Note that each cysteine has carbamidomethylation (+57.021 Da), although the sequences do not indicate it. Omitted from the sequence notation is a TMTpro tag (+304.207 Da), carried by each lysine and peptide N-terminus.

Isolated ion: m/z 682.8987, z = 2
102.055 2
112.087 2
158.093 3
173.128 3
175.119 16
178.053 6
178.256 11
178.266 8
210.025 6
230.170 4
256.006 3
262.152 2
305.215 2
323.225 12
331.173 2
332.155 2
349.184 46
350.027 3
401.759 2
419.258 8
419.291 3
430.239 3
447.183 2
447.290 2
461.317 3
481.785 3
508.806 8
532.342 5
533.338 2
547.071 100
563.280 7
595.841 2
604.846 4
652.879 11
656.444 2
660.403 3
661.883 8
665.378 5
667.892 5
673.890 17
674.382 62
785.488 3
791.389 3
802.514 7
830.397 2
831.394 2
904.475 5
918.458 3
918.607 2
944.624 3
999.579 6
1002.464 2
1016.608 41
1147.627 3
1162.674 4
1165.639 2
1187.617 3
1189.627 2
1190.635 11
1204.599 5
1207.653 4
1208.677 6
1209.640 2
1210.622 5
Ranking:
* RLVEVDSSR | confident, 99%
Modified residues: only the fixed ones; Error: +6.2 ppm; Matched intensity: 47%; Bonds covered: 6 of 8; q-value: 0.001; Protein's organism: Mus musculus; Observed mass: 1363.783 Da; Residues whose order the peaks leave open: V3-E4, V5-D6
Marked peaks:
- y1+, 175.12
- y2+, 262.15
- y3+, 349.18
- y5+, 563.28
- y7+, 791.39
- y8+, 904.48
- b1+, 461.32
- b4+, 802.51
- b4++, 401.76
- b6+, 1016.61
- b6++, 508.81
- b8++, 595.84
- y1-NH3+, 158.09
- y3-H2O+, 331.17
- y3-NH3+, 332.16
- y4-NH3+, 447.18
- b3-NH3+, 656.44
- b4-NH3+, 785.49
- b6-NH3+, 999.58
- precursor-H2O++, 673.89
- precursor-NH3++, 674.38
- immonium E, 102.06
- immonium R-NH3, 112.09
- cleaved tag, 305.22

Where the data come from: Organism of origin: Mus musculus. Conditions of this sample: material: heart. The protease here was trypsin. MS/MS on Orbitrap Fusion Lumos, fragmentation by HCD.